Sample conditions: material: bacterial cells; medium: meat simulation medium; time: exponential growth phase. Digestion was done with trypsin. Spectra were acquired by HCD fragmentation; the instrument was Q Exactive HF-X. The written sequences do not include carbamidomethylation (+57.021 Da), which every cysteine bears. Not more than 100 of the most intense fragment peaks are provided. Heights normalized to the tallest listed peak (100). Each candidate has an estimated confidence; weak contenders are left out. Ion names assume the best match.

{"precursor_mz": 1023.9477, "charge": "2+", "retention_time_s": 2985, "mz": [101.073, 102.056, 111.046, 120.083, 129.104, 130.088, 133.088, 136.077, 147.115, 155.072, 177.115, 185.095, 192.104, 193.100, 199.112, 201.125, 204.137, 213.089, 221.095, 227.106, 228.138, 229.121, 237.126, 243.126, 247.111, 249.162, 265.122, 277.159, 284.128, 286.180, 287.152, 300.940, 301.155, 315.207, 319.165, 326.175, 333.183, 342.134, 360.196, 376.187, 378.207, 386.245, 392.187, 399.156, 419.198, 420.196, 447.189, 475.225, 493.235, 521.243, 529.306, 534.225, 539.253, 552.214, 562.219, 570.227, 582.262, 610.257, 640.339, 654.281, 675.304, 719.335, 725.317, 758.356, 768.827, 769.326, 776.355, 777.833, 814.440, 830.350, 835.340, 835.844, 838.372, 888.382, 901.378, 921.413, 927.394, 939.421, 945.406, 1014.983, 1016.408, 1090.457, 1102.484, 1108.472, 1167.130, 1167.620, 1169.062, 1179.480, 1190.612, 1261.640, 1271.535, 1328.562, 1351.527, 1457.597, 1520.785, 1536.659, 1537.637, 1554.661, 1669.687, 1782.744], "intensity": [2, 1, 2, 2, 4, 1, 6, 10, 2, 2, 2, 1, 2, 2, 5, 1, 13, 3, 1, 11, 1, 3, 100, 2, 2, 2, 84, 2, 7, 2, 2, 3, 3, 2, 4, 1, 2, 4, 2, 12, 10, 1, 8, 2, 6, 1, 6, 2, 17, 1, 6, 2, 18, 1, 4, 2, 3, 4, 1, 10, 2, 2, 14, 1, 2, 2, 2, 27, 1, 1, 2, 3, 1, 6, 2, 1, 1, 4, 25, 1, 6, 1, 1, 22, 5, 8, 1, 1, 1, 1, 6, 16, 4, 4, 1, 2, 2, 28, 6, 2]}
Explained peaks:
* 147.115 = y1 +K
* 204.137 = y2 +G
* 319.165 = y3 +D
* 376.187 = y4 +G
* 539.253 = y5 +Y
* 654.281 = y6 +D
* 725.317 = y7 +A
* 888.382 = y8 +Y
* 945.406 = y9 +G
* 1108.472 = y10 +Y
* 1271.535 = y11 +Y
* 1328.562 = y12 +G
* 1457.597 = y13 +E
* 1554.661 = y14 +P
* 777.833 = y14(2+)
* 1669.687 = y15 +D
* 835.340 = y15(2+)
* 265.122 = b2 +TY
* 378.207 = b3 +L
* 493.235 = b4 +D
* 719.335 = b6 +PE
* 776.355 = b7 +G
* 939.421 = b8 +Y
* 1102.484 = b9 +Y
* 129.104 = y1-18
* 130.088 = y1-17
* 301.155 = y3-18
* 521.243 = y5-18
* 927.394 = y9-18
* 1090.457 = y10-18
* 1536.659 = y14-18
* 1537.637 = y14-17
* 768.827 = y14-18(2+)
* 769.326 = y14-17(2+)
* 247.111 = b2-18
* 360.196 = b3-18
* 475.225 = b4-18
* 921.413 = b8-18
* 237.126 = a2
* 185.095 = internal DP-28
* 193.100 = internal GY-28
* 199.112 = internal PE-28
* 201.125 = internal LD-28
* 213.089 = internal DP
* 221.095 = internal GY
* 227.106 = internal PE
* 229.121 = internal LD
* 249.162 = internal YL-28
* 277.159 = internal YL
* 284.128 = internal PEG
* 326.175 = internal LDP
* 342.134 = internal DPE
* 392.187 = internal YLD
* 399.156 = internal DPEG
* 447.189 = internal PEGY
* 610.257 = internal PEGYY
* 102.056 = imm E
* 136.077 = imm Y
* 835.844 = y15(2+) M+1
Sequence: TYLDPEGYYGYADYGDGK [0.99]
PTMs: none; Theoretical neutral mass: 2045.8531 Da; Explained intensity: 84%; Bonds covered: 16 of 17; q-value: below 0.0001; Observed mass: 2045.881 Da; Residues the ladder does not order: T1-Y2